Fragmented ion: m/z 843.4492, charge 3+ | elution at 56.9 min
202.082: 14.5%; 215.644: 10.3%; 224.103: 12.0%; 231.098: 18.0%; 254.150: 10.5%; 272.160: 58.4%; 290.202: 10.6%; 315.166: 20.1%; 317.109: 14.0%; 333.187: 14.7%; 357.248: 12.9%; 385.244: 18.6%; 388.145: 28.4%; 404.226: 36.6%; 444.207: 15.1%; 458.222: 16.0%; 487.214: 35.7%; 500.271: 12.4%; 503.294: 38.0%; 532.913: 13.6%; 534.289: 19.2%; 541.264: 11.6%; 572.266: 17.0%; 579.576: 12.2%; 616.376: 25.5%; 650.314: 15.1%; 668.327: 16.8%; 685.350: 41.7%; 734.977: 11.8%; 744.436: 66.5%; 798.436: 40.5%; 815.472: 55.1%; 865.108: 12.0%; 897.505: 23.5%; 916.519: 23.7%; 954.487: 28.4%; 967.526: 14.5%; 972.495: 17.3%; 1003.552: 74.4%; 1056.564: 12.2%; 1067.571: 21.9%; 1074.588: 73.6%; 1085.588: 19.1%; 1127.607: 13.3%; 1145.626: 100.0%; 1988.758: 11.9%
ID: NSLEQLIVASNDVAASTAQLVAASR
How sure: 99%
Backbone bonds with an ion: 17 of 24 | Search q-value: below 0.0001 | From protein: Uncharacterized protein (CTHT_0011900, G0S106) | Position in protein: 935-959 | Taxon: Chaetomium thermophilum | Measured neutral mass: 2527.326 Da | Order not fixed by the main ion series: N1-S2, A9-V13, A23-R25
Explained peaks:
y3 333.19
y4 404.23
y5 503.29
y6 616.38
y7 744.44
y8 815.47
y9 916.52
y10 1003.55
y11 1074.59
y12 1145.63
b2 202.08
b3 315.17
b4 444.21
b5 572.27
b6 685.35
b7 798.44
b8 897.51
y12-18 1127.61
b6-17 668.33
internal SND 317.11
internal ASND 388.15
internal SLEQ 458.22

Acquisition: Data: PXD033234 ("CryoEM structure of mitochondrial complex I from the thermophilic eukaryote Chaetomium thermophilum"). Organism(s): Thermochaetoides thermophila. Purified complex I reduced with TCEP, alkylated with IAA, digested on S-Trap, C18 desalted; nanoLC on 50 cm C18 column, 45 min gradient, Orbitrap Fusion Lumos data-dependent HCD. Conditions of this sample: material: purified mitochondrial complex I. Proteins were subjected to digestion with trypsin. MS2 spectra: HCD, acquired on Orbitrap Fusion Lumos.